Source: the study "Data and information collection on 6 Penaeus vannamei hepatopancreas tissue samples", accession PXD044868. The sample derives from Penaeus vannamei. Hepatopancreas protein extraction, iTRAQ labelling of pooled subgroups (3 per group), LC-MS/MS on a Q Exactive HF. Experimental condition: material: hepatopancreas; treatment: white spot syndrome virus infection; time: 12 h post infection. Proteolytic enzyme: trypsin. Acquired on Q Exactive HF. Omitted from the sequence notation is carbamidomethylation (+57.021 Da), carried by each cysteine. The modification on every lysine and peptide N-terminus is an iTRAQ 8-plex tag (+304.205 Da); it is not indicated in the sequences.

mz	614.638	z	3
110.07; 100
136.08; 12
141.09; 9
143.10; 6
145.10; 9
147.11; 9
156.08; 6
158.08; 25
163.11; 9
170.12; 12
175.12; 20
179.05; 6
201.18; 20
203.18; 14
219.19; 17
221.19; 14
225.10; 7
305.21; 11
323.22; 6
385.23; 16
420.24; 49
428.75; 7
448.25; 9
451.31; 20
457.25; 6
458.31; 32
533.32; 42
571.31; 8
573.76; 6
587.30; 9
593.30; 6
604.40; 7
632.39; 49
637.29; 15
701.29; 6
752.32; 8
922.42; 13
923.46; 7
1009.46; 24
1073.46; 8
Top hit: DIVHSGLDYSM[+15.9949]ER 0.99
Theoretical neutral mass: 1840.8932 Da; Intensity explained: 61%; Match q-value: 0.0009; Order not shown by the fragments: L7-D8, Y9-E12
Fragment ions:
| m/z | ion |
|---|---|
| 110.07 | immonium H |
| 136.08 | immonium Y |
| 175.12 | y1 |
| 225.10 | int(HS) |
| 385.23 | b4 2+ |
| 420.24 | b1 |
| 428.75 | b5 2+ |
| 448.25 | b6-H2O 2+ |
| 457.25 | b6 2+ |
| 533.32 | b2 |
| 571.31 | b8 2+ |
| 593.30 | precursor-CH4SO 3+ |
| 604.40 | a3 |
| 632.39 | b3 |
| 637.29 | y5-CH4SO |
| 701.29 | y5 |
| 752.32 | y6-CH4SO |
| 1009.46 | y9-CH4SO |
| 1073.46 | y9 |